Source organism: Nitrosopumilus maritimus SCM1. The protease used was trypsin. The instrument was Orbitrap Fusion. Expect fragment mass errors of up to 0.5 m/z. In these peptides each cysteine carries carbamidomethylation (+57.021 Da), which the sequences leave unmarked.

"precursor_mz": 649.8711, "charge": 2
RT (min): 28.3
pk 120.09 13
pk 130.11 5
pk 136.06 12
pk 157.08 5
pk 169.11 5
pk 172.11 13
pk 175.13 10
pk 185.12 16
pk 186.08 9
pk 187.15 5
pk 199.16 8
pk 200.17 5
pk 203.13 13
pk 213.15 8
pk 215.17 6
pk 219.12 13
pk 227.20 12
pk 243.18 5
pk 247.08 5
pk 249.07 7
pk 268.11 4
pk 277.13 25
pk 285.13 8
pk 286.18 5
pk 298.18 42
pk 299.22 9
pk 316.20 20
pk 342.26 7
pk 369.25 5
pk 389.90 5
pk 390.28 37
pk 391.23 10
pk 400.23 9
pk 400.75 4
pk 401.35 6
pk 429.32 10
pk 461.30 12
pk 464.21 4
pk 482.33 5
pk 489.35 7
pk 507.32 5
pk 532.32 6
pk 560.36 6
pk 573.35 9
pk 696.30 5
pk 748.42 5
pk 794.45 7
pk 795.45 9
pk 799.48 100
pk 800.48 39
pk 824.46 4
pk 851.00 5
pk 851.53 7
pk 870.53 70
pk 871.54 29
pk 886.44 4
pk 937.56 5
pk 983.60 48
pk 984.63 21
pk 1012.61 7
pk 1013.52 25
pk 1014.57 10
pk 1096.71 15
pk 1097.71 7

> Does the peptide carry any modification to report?
The answer is no.

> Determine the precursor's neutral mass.
1297.728 Da, i.e. (m/z − 1.00728) × 2.

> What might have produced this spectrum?
TTIIAPELEVGR
Estimated confidence: high
Could also be: none found

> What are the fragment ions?
157.08 = y1-H2O; 175.13 = y1 or a2; 185.12 = b2-H2O; 203.13 = b2; 215.17 = y2-NH3; 298.18 = b3-H2O; 316.20 = b3; 400.23 = y7 2+; 429.32 = b4; 482.33 = b5-H2O; 573.35 = y5; 799.48 = y7; 800.48 = y7 isotope; 870.53 = y8; 871.54 = y8 isotope; 983.60 = y9; 984.63 = y9 isotope; 1096.71 = y10; 1097.71 = y10 isotope